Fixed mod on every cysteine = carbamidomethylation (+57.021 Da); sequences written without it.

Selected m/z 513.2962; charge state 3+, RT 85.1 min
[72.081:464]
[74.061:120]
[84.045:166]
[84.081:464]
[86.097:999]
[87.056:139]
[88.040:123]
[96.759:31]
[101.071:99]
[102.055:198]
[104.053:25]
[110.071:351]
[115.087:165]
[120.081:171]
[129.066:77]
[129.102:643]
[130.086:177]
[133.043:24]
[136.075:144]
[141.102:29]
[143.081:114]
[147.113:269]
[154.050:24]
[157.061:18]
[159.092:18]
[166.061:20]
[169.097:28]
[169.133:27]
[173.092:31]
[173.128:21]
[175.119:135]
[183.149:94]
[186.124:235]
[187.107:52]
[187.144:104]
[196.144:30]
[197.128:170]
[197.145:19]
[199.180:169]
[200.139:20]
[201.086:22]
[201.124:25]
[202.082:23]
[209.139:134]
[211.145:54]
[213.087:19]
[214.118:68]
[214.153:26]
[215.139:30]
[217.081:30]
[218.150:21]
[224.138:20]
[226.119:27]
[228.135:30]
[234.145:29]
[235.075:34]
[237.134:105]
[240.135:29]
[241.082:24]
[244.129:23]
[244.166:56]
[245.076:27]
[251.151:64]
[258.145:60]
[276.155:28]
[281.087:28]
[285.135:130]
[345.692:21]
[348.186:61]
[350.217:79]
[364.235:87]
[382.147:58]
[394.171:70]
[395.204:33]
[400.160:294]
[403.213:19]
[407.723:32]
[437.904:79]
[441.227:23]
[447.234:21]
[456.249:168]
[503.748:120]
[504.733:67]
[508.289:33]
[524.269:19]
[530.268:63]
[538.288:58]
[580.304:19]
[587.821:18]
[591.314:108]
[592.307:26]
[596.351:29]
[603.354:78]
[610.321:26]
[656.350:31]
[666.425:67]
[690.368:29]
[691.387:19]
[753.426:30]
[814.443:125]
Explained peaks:
- 147.113: y1 +K
- 74.061: y1++
- 234.145: y2 +S
- 348.186: y3 +N
- 591.314: y5 +DK
- 690.368: y6 +V
- 345.692: y6++
- 538.288: y10++
- 587.821: y11++ +V
- 656.350: y12++ +H
- 437.904: y12+++
- 364.235: b3 +LIH
- 129.102: y1-H2O
- 130.086: y1-NH3
- 603.354: b6-H2O
- 199.180: a2
- 240.135: VSA-H2O internal
- 258.145: VSA internal
- 350.217: IHV internal
- 395.204: HVSA internal
- 72.081: imm. V
- 84.081: imm. K-NH3
- 86.097: imm. L/I
- 87.056: imm. N
- 88.040: imm. D
- 110.071: imm. H
Peptide: LIHVSALNVDKNSK
Estimated confidence: 0.99
Mods: none
Precursor mass error: +2.8 ppm
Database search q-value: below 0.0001
Order not shown by the fragments: S5-N8, D10-K11

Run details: Organism of origin: Trichoplax sp. H2. Recorded for this sample: material: whole animals. The sample was digested using trypsin. Acquisition: HCD on Q Exactive.